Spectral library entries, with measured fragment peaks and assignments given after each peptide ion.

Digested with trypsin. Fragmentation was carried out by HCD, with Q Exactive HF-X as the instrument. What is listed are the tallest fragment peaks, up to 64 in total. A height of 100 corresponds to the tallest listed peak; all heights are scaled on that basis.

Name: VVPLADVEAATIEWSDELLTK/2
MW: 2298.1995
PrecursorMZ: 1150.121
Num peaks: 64
147.114 6 y1
171.151 17 a2
183.151 32 int(PL-CO)
199.146 13 b2
211.147 36 int(PL)
248.163 21 y2
282.185 42 int(PLA)
296.200 12 b3
300.160 4 int(LAD)
300.932 5
310.217 4 int(VPL)
351.208 4
361.249 18 y3
379.202 6
381.253 15 int(VPLA)
397.213 100 int(PLAD)
409.287 5 b4
414.240 4
415.186 6 int(ADVE)
468.292 15
474.334 14 y4
478.271 7
480.325 10 b5
486.221 6
496.283 41 int(PLADV)
577.343 4 b6-H2O
595.352 20 b6
597.336 5
603.378 14 y5
607.317 4
625.327 34 int(PLADVE)
678.357 4
694.421 15 b7
696.364 28
718.406 10 y6
724.398 9
767.402 24
795.438 9
805.440 24 y7
823.466 8 b8
850.441 16
866.474 10
868.453 10
894.504 11 b9
963.527 10
965.538 11 b10
991.521 30 y8
1042.044 12 y19-H2O++
1048.578 7 b11-H2O
1051.051 29 y19++
1051.552 44 y19++ iso1
1102.548 6 y9-H2O
1110.585 5
1120.565 52 y9
1233.650 27 y10
1334.700 46 y11
1405.738 35 y12
1476.778 33 y13
1587.806 4 y14-H2O
1605.819 35 y14
1704.891 7 y15
1705.891 9 y15 iso1
1819.931 9 y16
1890.972 6
Confidence: very strong

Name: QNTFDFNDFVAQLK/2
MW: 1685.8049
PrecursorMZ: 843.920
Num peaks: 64
101.073 32 a1
120.082 82 immonium F
129.104 34 y1-H2O
130.088 22 y1-NH3
147.115 46 y1
159.094 9
169.063 11
175.121 11
181.063 13
185.167 9
198.090 35 int(NT-H2O)
200.105 15 int(AQ)
216.100 9 int(NT)
221.132 18
225.103 24 b2-H2O
226.085 44 b2-NH3
242.189 9 y2-H2O
243.112 67 b2
260.200 52 y2
263.105 10 int(FD)
281.129 16
299.139 17
300.943 18
309.123 22
326.149 27 b3-H2O
327.133 68 b3-NH3
344.160 28 b3
364.155 18 int(TFD)
370.253 15
371.234 20 y3-NH3
377.149 10 int(DFN)
388.260 32 y3
428.198 33
429.185 29
446.206 16
456.192 13
459.298 100 y4
473.222 9 b4-H2O
474.205 15 b4-NH3
555.369 8
558.370 32 y5
571.221 21
572.209 15
588.250 24 b5-H2O
589.235 31 b5-NH3
629.412 9
639.247 9
705.439 41 y6
820.467 32 y7
825.916 9
826.406 27
834.917 47 p-H2O++
835.416 66 p-H2O++ iso1
934.511 49 y8
964.381 13
1081.580 55 y9
1103.571 13
1111.461 10 b9-H2O
1112.455 10 b9-NH3
1163.595 9
1196.608 68 y10
1343.683 29 y11
1444.733 27 y12
1446.743 10
Confidence: very strong

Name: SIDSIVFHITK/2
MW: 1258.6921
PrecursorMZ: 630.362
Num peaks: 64
110.073 4 immonium H
120.082 4 immonium F
128.109 4
129.104 5 y1-H2O
130.088 4 y1-NH3
147.115 7 y1
169.136 18
173.131 100 a2
175.121 4
187.147 3
197.131 11
199.183 40
201.126 36 b2
203.069 4
215.141 4
227.178 36
229.121 3
230.080 4
244.168 9
246.127 5
248.163 6 y2
251.153 3
274.122 5
285.137 3
296.199 6
298.144 4 b3-H2O
316.154 13 b3
326.175 10
326.246 4
329.150 3
361.249 5 y3
384.207 7 int(VFH)
385.174 9 b4-H2O
398.223 4 int(FHI)
403.188 7 b4
409.285 8
427.297 4
439.262 3
497.295 5 int(IVFH)
498.319 9
530.305 3 y9++
533.290 8
537.284 12
568.132 4
584.331 3
645.380 13 y5
652.311 10
699.356 6
723.350 32
744.449 19 y6
751.365 8
812.443 6
822.403 8
836.437 17
857.540 5 y7
931.573 3
935.484 6
936.503 3
937.484 36
944.566 9 y8
1036.555 40
1041.583 3 y9-H2O
1059.596 26 y9
1064.532 10
Confidence: very strong

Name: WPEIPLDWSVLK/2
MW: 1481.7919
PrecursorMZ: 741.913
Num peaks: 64
101.072 5
120.082 22
129.104 10 y1-H2O
130.067 11
132.082 5
133.088 10
136.078 8
141.067 6
147.115 16 y1
157.136 5
159.079 5
159.094 30 immonium W
169.136 7
170.062 33
175.121 9
185.131 6
187.074 5
197.131 8
199.183 5
201.125 6
215.142 8
217.138 5
221.131 8
227.105 31
235.110 6
239.121 7
243.136 11
245.133 5
249.127 9
256.144 5 a2
260.109 6
260.200 8 y2
267.116 6
284.143 8 b2
300.936 28
326.176 8 int(PLD)
340.191 24 int(PEI)
368.165 11
378.149 6
396.159 22
413.186 26 b3
419.023 6
419.079 5
479.280 10 y8++
481.249 8
498.279 11 a4
509.246 9
512.253 5 int(PLDW)
526.273 14 b4
594.317 5
594.643 6
632.384 13 y5
648.871 11 y11++
694.398 9
712.386 5
733.403 6 p-NH3++
811.429 8
860.494 5 y7
898.498 6
919.478 8
957.550 100 y8
1070.640 14 y9
1199.672 12 y10
1296.731 16 y11
Confidence: very strong